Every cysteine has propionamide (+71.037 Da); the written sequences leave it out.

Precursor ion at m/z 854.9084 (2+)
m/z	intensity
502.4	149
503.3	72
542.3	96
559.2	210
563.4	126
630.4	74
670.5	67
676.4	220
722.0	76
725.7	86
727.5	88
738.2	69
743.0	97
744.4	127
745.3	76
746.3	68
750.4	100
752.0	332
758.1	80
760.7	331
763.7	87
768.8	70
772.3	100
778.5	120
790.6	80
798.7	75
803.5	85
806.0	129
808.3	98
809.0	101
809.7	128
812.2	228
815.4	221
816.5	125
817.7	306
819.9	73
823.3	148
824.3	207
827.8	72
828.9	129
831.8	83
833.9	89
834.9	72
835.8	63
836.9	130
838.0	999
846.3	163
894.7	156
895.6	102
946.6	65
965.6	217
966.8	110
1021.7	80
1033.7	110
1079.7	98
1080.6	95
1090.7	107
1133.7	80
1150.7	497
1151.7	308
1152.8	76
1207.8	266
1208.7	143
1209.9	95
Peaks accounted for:
502.4,y5
559.2,y6
630.4,y7
744.4,y8
815.4,y9
946.6,y10
563.4,b6
676.4,b7
965.6,b10
1079.7,b11
1150.7,b12
1207.8,b13
760.7,b16++
817.7,b17++
542.3,y6-NH3
1133.7,b12-NH3
745.3,y8 isotope
816.5,y9 isotope
1151.7,b12 isotope
1208.7,b13 isotope
Top hit: HTGPGILSMANAGPNTNG, 0.99
Formula: C70H113N23O25S; Precursor error: +1.4 ppm; Matched intensity: 40%; Bonds covered: 10 of 17; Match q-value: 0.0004; Species: Homo sapiens; Measured neutral mass: 1707.802 Da; Cleavage: one end was not made by the enzyme; Residues the ladder does not order: H1-I6, P14-T16

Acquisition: Sampled organism(s): Homo sapiens. The digestion used trypsin. Precursors were fragmented using CID; instrument: LTQ Orbitrap Velos. The fragment scans are low resolution (about ±0.5 m/z).